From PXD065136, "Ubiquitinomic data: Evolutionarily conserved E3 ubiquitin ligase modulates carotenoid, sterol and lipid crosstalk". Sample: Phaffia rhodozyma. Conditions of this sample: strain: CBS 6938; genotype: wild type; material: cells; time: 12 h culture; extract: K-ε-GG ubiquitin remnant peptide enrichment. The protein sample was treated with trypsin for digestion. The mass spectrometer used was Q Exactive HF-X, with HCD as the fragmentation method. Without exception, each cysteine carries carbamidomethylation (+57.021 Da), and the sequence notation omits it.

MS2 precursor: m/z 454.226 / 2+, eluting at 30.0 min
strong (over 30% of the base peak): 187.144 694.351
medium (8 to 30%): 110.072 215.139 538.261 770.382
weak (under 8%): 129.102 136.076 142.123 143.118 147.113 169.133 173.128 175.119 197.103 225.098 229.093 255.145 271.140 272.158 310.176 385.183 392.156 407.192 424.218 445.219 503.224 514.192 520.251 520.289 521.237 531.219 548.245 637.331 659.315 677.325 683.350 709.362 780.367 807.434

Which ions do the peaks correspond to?
110.072 immonium H, 136.076 immonium Y, 175.119 y1, 197.103 a2, 225.098 b2, 255.145 y2-NH3, 445.219 precursor-H2O++, 520.289 y4, 683.350 y5, 770.382 y6

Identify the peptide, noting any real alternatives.
HSYTFPR, probability 99%
Further peaks fit a co-eluting peptide: TLGVNNYK (2+, m/z 454.75): 147.113 y1, 215.139 b2, 272.158 b3, 310.176 y2, 424.218 y3, 538.261 y4, 637.331 y5, 694.351 y6, 807.434 y7